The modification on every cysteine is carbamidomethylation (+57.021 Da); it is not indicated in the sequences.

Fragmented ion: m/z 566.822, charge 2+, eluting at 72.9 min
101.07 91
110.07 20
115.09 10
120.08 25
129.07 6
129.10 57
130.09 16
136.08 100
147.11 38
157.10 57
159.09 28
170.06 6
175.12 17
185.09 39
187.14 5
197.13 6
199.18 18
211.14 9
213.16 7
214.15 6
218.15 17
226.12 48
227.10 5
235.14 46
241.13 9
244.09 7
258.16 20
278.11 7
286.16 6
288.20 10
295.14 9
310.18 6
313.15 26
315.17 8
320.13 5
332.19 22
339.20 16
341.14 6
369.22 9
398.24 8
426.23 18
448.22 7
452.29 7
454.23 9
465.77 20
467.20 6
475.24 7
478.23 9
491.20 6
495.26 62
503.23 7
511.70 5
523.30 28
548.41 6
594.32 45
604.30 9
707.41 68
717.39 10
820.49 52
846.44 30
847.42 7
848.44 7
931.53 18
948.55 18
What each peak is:
y1 +K 147.11
y2 +A 218.15
y3 +N 332.19
y4 +Y 495.26
y5 +V 594.32
y6 +L 707.41
y7 +L 820.49
y8 +Q 948.55
y9++ +P 523.30
b2 +SP 185.09
b3 +Q 313.15
b4 +L 426.23
y1-H2O 129.10
y1-NH3 130.09
y3-NH3 315.17
y4-NH3 478.23
y8-NH3 931.53
b3-H2O 295.14
a2 157.10
a4 398.24
internal-LV 213.16
internal-PQ 226.12
internal-YN 278.11
internal-PQL 339.20
internal-VYNA 448.22
internal-PQLL 452.29
imm(Q) 101.07
imm(Y) 136.08
Ranking:
  SPQLLVYNAK (99%)
Share of listed intensity explained: 68%
Neutral mass: 1131.629 Da
Order not shown by the fragments: none

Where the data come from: Source species: Homo sapiens. Sample conditions: strain: Saos-2; material: cells; genotype: adenoviral overexpression of DNp73beta; extract: co-immunoprecipitate. enzyme=trypsin. These are HCD spectra acquired on Q Exactive HF.